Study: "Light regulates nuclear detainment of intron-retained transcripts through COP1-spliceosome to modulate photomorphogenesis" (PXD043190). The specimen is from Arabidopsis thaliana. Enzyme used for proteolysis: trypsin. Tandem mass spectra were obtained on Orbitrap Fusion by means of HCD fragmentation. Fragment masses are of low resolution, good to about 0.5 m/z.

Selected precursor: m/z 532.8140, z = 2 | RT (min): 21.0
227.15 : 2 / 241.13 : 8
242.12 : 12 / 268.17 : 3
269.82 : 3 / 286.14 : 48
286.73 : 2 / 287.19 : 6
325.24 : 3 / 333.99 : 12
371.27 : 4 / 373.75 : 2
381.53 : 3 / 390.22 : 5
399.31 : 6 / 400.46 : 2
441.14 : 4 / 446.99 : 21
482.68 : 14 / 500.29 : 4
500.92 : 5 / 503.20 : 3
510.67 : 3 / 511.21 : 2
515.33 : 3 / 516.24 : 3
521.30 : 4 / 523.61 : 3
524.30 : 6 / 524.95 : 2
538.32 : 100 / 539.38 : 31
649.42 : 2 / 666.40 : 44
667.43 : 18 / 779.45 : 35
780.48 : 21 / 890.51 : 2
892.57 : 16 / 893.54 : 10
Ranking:
* TALLKPHER, probability 99%
PTMs: none; Chemical formula: C47H81N15O13; Theoretical neutral mass: 1063.6138 Da; Error: -0.4 ppm; Matched intensity: 84%; Cleavages seen: 7 of 8; Precursor neutral mass: 1063.613 Da; Order not fixed by the main ion series: H7-E8
Annotation: [(538.32, "y4"), (286.14, "b3"), (666.40, "y5"), (779.45, "y6"), (539.38, "y4 isotope"), (446.99, "y7 2+"), (780.48, "y6 isotope"), (667.43, "y5 isotope"), (892.57, "y7"), (482.68, "y8 2+"), (333.99, "y5 2+"), (893.54, "y7 isotope"), (399.31, "b4"), (390.22, "y6 2+"), (521.30, "y4-NH3"), (441.14, "y3"), (371.27, "a4"), (269.82, "y4 2+"), (268.17, "b3-H2O"), (649.42, "y5-NH3"), (890.51, "b8")]